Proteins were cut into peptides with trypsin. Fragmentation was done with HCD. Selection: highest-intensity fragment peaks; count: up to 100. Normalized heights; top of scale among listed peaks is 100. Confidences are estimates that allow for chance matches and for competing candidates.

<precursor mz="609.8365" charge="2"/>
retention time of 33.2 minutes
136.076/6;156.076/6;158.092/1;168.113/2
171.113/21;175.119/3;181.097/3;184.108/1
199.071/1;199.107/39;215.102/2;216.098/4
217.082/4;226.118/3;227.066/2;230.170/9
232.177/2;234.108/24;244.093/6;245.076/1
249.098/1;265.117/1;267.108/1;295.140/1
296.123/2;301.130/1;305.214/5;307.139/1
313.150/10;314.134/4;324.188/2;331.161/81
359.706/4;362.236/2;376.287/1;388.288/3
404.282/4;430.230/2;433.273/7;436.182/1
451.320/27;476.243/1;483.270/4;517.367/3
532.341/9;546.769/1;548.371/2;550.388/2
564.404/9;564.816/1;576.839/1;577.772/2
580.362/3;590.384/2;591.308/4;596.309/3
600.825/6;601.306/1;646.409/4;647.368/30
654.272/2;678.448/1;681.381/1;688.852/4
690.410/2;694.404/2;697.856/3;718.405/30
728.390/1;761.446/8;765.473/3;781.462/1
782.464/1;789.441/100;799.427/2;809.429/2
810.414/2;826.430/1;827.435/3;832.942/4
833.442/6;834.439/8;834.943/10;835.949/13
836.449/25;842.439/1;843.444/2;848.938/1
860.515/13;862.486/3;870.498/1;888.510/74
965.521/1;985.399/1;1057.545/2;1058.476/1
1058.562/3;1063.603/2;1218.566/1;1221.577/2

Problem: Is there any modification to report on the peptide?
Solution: Yes. Modification(s): a TMTpro tag on the N-terminus.

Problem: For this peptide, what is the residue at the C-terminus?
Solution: Asparagine, N.

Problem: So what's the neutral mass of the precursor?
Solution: Using (m/z − 1.00728) × 2, the mass is 1217.658 Da.

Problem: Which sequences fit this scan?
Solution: [TMTpro]-GAVDAAVPTN (confident)

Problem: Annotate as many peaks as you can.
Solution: 234.11 y2, 331.16 y3, 430.23 y4, 362.24 b1, 433.27 b2, 532.34 b3, 647.37 b4, 718.41 b5, 789.44 b6, 888.51 b7, 216.10 y2-H2O, 217.08 y2-NH3, 313.15 y3-H2O, 314.13 y3-NH3, 870.50 b7-H2O, 690.41 a5, 761.45 a6, 860.52 a7, 600.83 parent-H2O++, 171.11 internal AV, 181.10 internal PT-H2O, 199.11 internal PT, 215.10 internal VD, 305.21 cleaved tag

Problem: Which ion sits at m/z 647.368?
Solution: m/z 647.368: b4, the first 4 residues (GAVD), charge 1+.

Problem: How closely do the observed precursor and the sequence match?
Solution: The calculated m/z is 609.8361, so the error is +0.6 ppm.

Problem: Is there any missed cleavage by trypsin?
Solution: No missed sites.